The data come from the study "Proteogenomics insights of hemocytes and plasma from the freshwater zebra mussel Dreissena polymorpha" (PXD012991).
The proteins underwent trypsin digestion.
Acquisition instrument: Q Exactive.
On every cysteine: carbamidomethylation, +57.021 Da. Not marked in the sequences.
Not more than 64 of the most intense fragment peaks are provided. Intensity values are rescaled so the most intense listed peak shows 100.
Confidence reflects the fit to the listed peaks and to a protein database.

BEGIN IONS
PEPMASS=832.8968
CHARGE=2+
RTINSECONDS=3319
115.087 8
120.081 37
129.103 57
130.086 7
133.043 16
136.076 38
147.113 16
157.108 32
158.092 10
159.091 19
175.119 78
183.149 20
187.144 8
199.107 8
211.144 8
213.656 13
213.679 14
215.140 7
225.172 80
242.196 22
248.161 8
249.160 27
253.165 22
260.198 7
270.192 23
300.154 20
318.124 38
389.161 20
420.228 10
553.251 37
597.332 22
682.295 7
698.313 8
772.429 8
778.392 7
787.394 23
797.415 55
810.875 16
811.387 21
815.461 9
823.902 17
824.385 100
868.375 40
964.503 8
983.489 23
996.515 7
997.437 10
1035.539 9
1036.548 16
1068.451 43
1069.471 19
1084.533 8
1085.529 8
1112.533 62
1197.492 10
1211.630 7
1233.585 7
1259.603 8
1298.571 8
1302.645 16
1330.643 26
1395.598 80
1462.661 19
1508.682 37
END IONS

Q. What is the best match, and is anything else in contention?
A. RLPTEAEWEFACR
P(correct): 0.99
Next best: nothing close

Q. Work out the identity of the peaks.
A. y(1) (175.119), y(4) (553.251), y(5) (682.295), y(6) (868.375), y(8) (1068.451), y(9) (1197.492), y(11) (1395.598), y(11)²⁺ (698.313), y(12) (1508.682), b(2) (270.192), b(5) (597.332), b(7) (797.415), b(8) (983.489), b(9) (1112.533), b(10) (1259.603), b(11) (1330.643), y(1)-H2O (157.108), y(1)-NH3 (158.092), y(2)-NH3 (318.124), y(3)-NH3 (389.161), b(2)-NH3 (253.165), a(2) (242.196), a(9) (1084.533), a(11) (1302.645), prec-H2O²⁺ (823.902), prec-NH3²⁺ (824.385), internal-LP-CO (183.149), internal-PT (199.107), internal-LP (211.144), imm(F) (120.081), imm(C(cam)) (133.043), imm(W) (159.091), a(9) 13C (1085.529)

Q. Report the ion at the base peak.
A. The ion observed at m/z 824.385 is prec-NH3²⁺. It represents the whole peptide after loss of ammonia.